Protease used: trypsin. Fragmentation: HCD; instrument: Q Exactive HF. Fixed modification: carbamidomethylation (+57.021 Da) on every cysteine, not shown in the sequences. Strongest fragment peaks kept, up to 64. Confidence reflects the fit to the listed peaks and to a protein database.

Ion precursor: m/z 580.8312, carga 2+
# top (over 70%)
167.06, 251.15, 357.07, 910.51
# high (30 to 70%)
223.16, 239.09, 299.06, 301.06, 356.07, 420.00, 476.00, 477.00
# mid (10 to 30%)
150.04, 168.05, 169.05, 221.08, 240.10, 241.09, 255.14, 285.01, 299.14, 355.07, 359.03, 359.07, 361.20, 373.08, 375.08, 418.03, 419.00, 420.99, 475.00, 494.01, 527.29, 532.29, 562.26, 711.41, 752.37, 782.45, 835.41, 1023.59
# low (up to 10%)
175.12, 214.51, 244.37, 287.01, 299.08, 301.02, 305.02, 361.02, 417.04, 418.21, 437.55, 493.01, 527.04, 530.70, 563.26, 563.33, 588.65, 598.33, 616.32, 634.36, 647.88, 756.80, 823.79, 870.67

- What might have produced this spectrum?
  HLQALAPASPR - 99%

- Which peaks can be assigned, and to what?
  175.12 is y1 +R | 527.29 is y5 | 598.33 is y6 +A | 711.41 is y7 +L | 782.45 is y8 +A | 910.51 is y9 +Q | 1023.59 is y10 +L | 251.15 is b2 +HL | 563.33 is b5 +QAL | 634.36 is b6 +A | 255.14 is y2-NH3 | 361.20 is b3-H2O | 223.16 is a2

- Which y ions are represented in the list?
  y1, y5, y6, y7, y8, y9 and y10.